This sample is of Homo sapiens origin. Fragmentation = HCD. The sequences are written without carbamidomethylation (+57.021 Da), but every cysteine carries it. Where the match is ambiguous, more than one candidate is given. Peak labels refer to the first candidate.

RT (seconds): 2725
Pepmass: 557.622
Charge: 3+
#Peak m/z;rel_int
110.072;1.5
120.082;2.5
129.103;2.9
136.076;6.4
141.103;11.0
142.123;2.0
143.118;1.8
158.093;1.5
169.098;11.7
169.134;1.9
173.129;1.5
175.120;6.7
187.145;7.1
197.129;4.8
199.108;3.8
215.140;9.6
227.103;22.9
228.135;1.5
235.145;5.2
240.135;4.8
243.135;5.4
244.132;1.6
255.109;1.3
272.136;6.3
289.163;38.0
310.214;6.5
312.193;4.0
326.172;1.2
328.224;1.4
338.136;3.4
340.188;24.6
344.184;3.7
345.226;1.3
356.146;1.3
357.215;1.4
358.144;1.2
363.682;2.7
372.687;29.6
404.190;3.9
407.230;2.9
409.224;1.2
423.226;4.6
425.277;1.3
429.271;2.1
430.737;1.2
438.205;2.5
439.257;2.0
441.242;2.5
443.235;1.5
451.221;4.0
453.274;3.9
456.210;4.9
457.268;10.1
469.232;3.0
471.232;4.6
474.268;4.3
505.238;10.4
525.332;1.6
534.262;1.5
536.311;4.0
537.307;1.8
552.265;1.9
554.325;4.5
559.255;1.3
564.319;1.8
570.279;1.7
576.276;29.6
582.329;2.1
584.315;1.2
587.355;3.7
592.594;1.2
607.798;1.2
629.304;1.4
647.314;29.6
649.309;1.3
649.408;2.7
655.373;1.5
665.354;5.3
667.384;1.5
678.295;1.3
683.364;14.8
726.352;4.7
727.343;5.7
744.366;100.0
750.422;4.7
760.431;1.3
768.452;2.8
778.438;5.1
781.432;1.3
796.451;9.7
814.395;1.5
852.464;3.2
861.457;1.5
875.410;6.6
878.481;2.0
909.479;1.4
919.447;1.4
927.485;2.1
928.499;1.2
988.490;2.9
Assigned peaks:
141.103	internal PA-28
158.093	y1-17
169.098	internal PA
175.120	y1
187.145	a2
197.129	b2-18
199.108	internal EP-28
215.140	b2
227.103	internal EP
240.135	internal PAA
243.135	internal LE
244.132	internal AAT
272.136	y2-17
289.163	y2
310.214	b3-18
326.172	internal TLE-18
328.224	b3
338.136	internal EPE-18
340.188	internal LEP
344.184	internal TLE
356.146	internal EPE
363.682	y7-18(2+)
372.687	y7(2+)
404.190	y3
429.271	a4
438.205	y8(2+)
439.257	b4-18
456.210	internal PAATD
457.268	b4
469.232	internal LEPE
471.232	internal PEIM
505.238	y4
536.311	b5-18
554.325	b5
576.276	y5
607.798	y11(2+)
629.304	y6-18
647.314	y6
655.373	a6
665.354	b6-18
683.364	b6
726.352	y7-18
727.343	y7-17
744.366	y7
768.452	a7
778.438	b7-18
796.451	b7
875.410	y8
909.479	b8-18
927.485	b8
988.490	y9
Candidates:
- LTLEPEIMPAATDNR, probability 0.99
Molecular formula: C71H119N19O25S
Matched intensity: 82%
Bond coverage: 13 of 14
Order not fixed by the main ion series: L1-T2